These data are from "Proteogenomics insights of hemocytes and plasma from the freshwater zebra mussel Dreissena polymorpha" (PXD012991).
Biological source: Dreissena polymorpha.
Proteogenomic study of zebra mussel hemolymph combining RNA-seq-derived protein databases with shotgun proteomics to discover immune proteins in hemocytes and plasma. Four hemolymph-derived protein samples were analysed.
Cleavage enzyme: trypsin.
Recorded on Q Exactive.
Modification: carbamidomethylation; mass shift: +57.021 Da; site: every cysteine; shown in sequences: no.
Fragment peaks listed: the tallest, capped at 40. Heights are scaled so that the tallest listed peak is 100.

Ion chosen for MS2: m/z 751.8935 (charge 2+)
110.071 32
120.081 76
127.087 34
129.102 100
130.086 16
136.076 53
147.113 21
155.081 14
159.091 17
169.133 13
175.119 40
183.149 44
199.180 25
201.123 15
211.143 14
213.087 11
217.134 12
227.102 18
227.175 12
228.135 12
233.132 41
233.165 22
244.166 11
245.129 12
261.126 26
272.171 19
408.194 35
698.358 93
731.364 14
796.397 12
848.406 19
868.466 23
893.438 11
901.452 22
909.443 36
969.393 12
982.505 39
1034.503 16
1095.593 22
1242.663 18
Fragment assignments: y1 175.12, y7 698.36, y9 868.47, y10 982.51, y11 1095.59, y12 1242.66, b2 261.13, b3 408.19, y2-NH3 245.13, a2 233.13, imm. F 120.08
ID: M[+15.9949]IFINGIPGANPSR
Probability: 90%
Next best: none found
Mass error: +0.9 ppm
Explained intensity: 39%
Backbone bonds with an ion: 6 of 13
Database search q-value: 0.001
Precursor neutral mass: 1501.772 Da